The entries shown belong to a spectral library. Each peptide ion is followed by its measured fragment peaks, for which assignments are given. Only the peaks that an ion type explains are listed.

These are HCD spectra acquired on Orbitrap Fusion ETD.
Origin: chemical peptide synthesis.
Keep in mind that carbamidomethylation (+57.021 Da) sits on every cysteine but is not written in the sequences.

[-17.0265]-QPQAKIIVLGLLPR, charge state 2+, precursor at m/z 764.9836
175.118|4 [y1] 199.180|1 [int. II-CO] 200.102|4 [int. QA]
200.139|7 [int. AK] 227.175|2 [int. II] 255.146|9 [y2-NH3]
272.172|20 [y2] 328.199|6 [int. QAK] 337.150|90 [b3]
380.191|4 [a4] 385.255|12 [y3] 408.187|31 [b4]
498.339|4 [y4] 536.283|15 [b5] 555.361|38 [y5]
561.391|12 [y10²⁺] 596.911|5 [y11²⁺] 621.372|7 [a6]
631.356|14 [b6-H2O] 632.350|3 [b6-H2O 13C] 649.367|57 [b6]
652.432|6 [y12-NH3²⁺] 660.940|7 [y12²⁺] 668.445|36 [y6]
734.455|4 [a7] 762.450|15 [b7] 767.513|54 [y7]
880.597|100 [y8] 993.681|92 [y9] 1031.616|4 [b10]
1121.776|19 [y10] 1144.702|4 [b11] 1192.817|5 [y11]
1257.788|5 [b12]
P(correct): 0.99